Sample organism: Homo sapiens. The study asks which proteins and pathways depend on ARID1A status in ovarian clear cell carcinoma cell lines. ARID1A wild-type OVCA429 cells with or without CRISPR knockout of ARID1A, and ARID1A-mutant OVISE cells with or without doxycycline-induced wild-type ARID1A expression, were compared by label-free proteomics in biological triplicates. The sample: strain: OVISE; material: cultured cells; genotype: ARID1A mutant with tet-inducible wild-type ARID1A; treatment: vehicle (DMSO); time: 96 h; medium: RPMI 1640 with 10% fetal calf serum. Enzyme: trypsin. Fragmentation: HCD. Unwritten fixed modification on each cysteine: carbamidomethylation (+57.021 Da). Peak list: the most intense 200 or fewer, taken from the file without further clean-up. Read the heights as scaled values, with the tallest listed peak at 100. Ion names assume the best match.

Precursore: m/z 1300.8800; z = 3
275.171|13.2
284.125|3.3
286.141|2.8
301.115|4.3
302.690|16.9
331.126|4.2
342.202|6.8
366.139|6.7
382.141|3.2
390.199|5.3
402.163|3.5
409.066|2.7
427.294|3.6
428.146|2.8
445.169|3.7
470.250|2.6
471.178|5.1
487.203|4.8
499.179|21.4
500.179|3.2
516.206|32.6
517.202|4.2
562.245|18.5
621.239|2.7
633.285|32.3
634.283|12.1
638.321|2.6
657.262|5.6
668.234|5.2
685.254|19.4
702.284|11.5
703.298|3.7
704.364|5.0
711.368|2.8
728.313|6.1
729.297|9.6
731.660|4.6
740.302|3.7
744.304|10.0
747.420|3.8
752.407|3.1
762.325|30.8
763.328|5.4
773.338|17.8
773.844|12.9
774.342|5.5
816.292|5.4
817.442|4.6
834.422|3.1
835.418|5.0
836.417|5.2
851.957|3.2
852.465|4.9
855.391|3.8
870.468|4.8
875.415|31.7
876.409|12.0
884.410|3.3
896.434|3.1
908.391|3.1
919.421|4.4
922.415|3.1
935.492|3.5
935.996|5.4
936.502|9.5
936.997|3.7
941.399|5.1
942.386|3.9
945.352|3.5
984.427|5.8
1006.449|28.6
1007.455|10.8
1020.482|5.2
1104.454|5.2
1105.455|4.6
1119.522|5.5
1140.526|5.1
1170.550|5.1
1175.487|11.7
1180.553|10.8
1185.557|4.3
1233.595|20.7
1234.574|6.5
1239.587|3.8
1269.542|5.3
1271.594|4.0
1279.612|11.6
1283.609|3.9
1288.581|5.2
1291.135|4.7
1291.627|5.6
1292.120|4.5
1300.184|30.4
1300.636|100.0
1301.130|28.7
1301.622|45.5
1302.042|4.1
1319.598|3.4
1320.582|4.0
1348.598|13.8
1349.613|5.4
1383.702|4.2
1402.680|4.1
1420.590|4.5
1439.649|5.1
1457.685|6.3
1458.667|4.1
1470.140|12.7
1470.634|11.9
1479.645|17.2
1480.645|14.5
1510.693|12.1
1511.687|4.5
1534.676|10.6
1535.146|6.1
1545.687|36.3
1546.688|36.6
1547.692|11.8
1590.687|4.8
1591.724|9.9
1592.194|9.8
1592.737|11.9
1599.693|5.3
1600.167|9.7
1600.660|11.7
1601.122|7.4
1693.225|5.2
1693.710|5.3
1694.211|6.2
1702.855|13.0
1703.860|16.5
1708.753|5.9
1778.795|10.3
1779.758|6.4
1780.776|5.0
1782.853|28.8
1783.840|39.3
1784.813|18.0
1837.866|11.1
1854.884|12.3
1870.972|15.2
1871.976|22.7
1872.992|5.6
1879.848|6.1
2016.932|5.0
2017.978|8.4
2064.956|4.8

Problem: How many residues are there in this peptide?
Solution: The peptide has 35 residues.

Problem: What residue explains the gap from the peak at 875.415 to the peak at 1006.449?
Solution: gap=131.034; residue=methionine (M); residue mass=131.040

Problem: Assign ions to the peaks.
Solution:
275.171: y3
286.141: AVN(+0.98) internal
301.115: DNA internal
331.126: b3
390.199: y4
402.163: TDNA internal
428.146: b4-NH3
445.169: b4
499.179: b5-NH3
500.179: b5-NH3 13C
516.206: b5
562.245: y6
633.285: y7
634.283: y7 13C
685.254: b6-NH3
702.284: b6
744.304: y8-H2O
762.325: y8
763.328: y8 13C
816.292: b7-NH3
875.415: y9
945.352: b8-NH3
1006.449: y10
1007.455: y10 13C
1119.522: y11
1233.595: y12
1348.598: y13
1470.140: y27^2
1470.634: y27^2 13C
1479.645: y14
1480.645: y14 13C
1534.676: y28^2
1592.737: y15
1600.167: y29^2
1600.660: y29^2 13C
1693.225: y30^2
1778.795: y17
1879.848: y18

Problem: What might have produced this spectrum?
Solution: NTDNAWMETEAVN(+0.98)YHDETGEIMDNLMLEAGDDAGK (high, 85%); alternatively NTDNAWMETEAVNYHDETGEIMDNLMLEAGDDAGK via the M+1 peak (very low, 15%)

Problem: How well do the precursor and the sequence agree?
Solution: The m/z calculates to 1300.8768, so the error is +2.5 ppm.

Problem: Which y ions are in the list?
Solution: y3, y4, y6, y7, y8, y9, y10, y11, y12, y13, y14, y15, y17, y18, y27, y28, y29 and y30.

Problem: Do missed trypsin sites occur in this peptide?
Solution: No site was missed.

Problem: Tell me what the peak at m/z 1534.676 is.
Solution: You are looking at y28^2 at m/z 1534.676, which corresponds to the last 28 residues (ETEAVNYHDETGEIMDNLMLEAGDDAGK), charge 2+.